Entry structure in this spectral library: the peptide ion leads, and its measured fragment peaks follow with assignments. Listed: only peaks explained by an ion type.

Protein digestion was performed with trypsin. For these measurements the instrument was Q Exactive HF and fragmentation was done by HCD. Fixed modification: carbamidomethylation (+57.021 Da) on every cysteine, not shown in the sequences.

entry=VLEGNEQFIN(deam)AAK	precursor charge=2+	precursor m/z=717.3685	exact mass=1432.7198
"peak_mz","int","assignment"
"101.071","0.06","imm(Q)"
"102.055","0.07","imm(E)"
"120.081","0.12","imm(F)"
"129.102","0.19","y1-H2O"
"130.087","0.13","y1-NH3"
"147.113","0.24","y1"
"169.061","0.06","internal EG-H2O"
"185.165","1.00","a2"
"187.071","0.07","internal EG"
"213.160","0.37","b2"
"215.138","0.13","internal LE-CO"
"218.150","0.30","y2"
"243.134","0.09","internal LE"
"244.093","0.06","internal NE"
"258.108","0.10","internal EQ"
"283.104","0.13","internal EGN-H2O"
"289.187","0.32","y3"
"300.156","0.07","internal LEG"
"301.115","0.08","internal EGN"
"404.213","0.78","y4"
"517.299","0.27","y5"
"664.367","0.21","y6"
"775.395","0.08","y7-NH3"
"921.465","0.06","y8"
"1092.540","0.16","y10"
"1221.580","0.13","y11"
$$$$
Posterior probability: 0.99